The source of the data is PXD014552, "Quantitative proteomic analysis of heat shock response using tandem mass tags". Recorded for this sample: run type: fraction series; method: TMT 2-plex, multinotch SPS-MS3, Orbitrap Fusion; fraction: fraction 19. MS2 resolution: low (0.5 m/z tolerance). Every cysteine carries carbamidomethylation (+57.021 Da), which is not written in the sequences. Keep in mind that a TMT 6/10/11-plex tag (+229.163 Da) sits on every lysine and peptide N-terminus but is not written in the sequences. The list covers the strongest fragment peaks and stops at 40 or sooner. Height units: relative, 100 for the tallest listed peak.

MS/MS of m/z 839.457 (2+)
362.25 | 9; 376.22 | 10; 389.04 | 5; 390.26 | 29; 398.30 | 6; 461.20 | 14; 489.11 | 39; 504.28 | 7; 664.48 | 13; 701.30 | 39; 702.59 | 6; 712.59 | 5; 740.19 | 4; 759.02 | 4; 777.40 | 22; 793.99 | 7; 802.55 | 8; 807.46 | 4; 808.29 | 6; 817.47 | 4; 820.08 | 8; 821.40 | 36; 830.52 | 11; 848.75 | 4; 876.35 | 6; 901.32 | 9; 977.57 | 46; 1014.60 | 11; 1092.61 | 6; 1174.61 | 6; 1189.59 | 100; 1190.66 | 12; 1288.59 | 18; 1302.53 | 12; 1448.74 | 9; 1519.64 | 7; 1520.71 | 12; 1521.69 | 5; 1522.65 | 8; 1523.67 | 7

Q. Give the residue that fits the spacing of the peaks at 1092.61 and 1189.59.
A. The gap comes to 96.98. The residue that fits is proline (P), residue mass 97.05.

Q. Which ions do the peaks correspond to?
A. y_1 = 376.22, y_3 = 504.28, y_4 = 664.48, y_5 = 777.40, y_5^2 = 389.04, y_6 = 876.35, y_7 = 977.57, y_8 = 1092.61, y_9 = 1189.59, y_10 = 1288.59, b_1 = 390.26, b_2 = 489.11, b_4 = 701.30, b_5 = 802.55, b_6 = 901.32, b_7 = 1014.60, b_8 = 1174.61, b_10 = 1302.53, a_1 = 362.25, a_2 = 461.20, p-H2O^2 = 830.52, y_9 isotope = 1190.66

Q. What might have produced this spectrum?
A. CVPDTVLCGAK
Confidence in the match: 99%